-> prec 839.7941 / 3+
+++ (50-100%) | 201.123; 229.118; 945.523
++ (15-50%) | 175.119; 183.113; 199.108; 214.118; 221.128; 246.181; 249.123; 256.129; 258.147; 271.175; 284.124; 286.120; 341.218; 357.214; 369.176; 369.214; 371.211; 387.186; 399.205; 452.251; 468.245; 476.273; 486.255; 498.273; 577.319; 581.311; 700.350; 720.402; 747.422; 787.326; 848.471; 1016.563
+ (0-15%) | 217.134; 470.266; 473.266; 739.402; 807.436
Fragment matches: {"y2 +VK": 246.181, "y4 +TE": 476.273, "y5 +T": 577.319, "y7 +GL": 747.422, "y8 +T": 848.471, "y9 +P": 945.523, "y9^2+": 473.266, "y10 +A": 1016.563, "b2 +VE": 229.118, "b4 +TG": 387.186, "b5 +V": 486.255, "y3-18": 357.214, "b4-18": 369.176, "b5-18": 468.245, "b7-17": 739.402, "a2": 201.123, "int PT": 199.108, "int TF-28": 221.128, "int TF": 249.123, "int PTG": 256.129, "int TGV": 258.147, "int VK[Carbamyl]": 271.175, "int PGM": 286.120, "int PTGL": 369.214, "int PGML": 399.205, "int PGMLV": 498.273}
What it could be:
1. VETGVVK[Carbamyl]PGMLVTFAPTGLTTEVK | 40%
Observed mass: 2516.360 Da

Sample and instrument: Cleaved with trypsin. Frag. method: HCD.